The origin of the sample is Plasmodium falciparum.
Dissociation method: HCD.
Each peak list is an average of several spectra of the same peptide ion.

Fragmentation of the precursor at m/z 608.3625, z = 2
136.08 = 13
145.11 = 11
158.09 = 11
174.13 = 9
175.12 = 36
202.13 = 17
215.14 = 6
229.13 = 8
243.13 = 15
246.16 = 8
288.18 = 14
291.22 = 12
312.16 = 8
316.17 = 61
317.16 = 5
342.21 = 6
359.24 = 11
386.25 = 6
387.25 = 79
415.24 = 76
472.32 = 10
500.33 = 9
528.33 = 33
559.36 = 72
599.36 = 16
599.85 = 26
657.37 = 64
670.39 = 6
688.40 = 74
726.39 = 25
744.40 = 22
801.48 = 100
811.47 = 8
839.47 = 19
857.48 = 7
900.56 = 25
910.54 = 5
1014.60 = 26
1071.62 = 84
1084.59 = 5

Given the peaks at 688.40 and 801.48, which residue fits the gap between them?
The step is 113.08; leucine or isoleucine (L/I) has residue mass 113.08 and matches it.

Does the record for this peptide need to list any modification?
Yes. Modification entry: an iTRAQ 4-plex tag on the N-terminus.

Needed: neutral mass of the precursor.
Result 1214.710 Da; calc: (m/z − 1.00728) × 2.

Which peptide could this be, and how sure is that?
(+144.10)-GNVLESIIAR [0.99]

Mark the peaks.
175.12  y1+
246.16  y2+
359.24  y3+
472.32  y4+
559.36  y5+
688.40  y6+
801.48  y7+
900.56  y8+
1014.60  y9+
202.13  b1+
316.17  b2+
415.24  b3+
528.33  b4+
657.37  b5+
744.40  b6+
857.48  b7+
158.09  y1-NH3+
229.13  y2-NH3+
342.21  y3-NH3+
670.39  y6-H2O+
726.39  b6-H2O+
839.47  b7-H2O+
174.13  a1+
288.18  a2+
387.25  a3+
500.33  a4+
599.36  prec-H2O++
599.85  prec-NH3++
215.14  int. LE-CO
243.13  int. LE
145.11  tag ion